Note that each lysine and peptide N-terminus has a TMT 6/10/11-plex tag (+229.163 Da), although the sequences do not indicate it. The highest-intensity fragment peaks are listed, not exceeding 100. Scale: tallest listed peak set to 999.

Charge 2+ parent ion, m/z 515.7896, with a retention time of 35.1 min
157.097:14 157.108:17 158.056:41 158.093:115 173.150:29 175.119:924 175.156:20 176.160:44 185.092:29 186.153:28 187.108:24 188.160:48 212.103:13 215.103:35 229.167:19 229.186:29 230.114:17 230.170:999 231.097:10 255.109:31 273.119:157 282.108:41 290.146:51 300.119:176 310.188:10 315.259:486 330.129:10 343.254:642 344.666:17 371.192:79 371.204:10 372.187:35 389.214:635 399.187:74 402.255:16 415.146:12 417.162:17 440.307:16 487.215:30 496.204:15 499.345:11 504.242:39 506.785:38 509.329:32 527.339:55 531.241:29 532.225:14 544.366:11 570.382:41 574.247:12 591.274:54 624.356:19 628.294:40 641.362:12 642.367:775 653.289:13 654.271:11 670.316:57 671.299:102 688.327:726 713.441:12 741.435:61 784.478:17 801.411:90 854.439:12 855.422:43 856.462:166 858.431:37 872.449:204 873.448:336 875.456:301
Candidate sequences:
1) LPSDVDR: 0.99
Modified residues: only the fixed ones | Calculated monoisotopic mass: 1029.5658 Da | Precursor error: -1.1 ppm | Matched intensity: 80% | Bonds covered: 6 of 6 | Protein: Uncoordinated 115a, isoform B (Unc-115a, E1JIH3) | Location: 797-803 | Observed mass: 1029.565 Da
Labelled peaks: 157.097 = internal PS-28 | 157.108 = y1-18 | 158.093 = y1-17 | 175.119 = y1 | 185.092 = internal PS | 187.108 = internal DV-28 | 215.103 = internal DV | 230.170 = intact tag | 273.119 = y2-17 | 282.108 = internal PSD-18 | 290.146 = y2 | 300.119 = internal PSD | 315.259 = a1 | 330.129 = internal DVD | 343.254 = b1 | 344.666 = y6(2+) | 371.204 = y3-18 | 372.187 = y3-17 | 389.214 = y3 | 399.187 = internal PSDV | 417.162 = internal SDVD | 440.307 = b2 | 487.215 = y4-17 | 499.345 = a3 | 504.242 = y4 | 506.785 = prec-18(2+) | 509.329 = b3-18 | 527.339 = b3 | 574.247 = y5-17 | 591.274 = y5 | 624.356 = b4-18 | 642.367 = b4 | 670.316 = y6-18 | 671.299 = y6-17 | 688.327 = y6 | 713.441 = a5 | 741.435 = b5 | 856.462 = b6

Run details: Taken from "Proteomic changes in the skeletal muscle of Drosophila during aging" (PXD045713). The sample derives from Drosophila melanogaster. Recorded for this sample: run type: fraction series; strain: w1118; material: thorax (skeletal muscle), male; mixed conditions: age 1 week and 8 weeks; fraction: 10. The peptides come from proteins digested with trypsin. These are HCD spectra acquired on Orbitrap Fusion.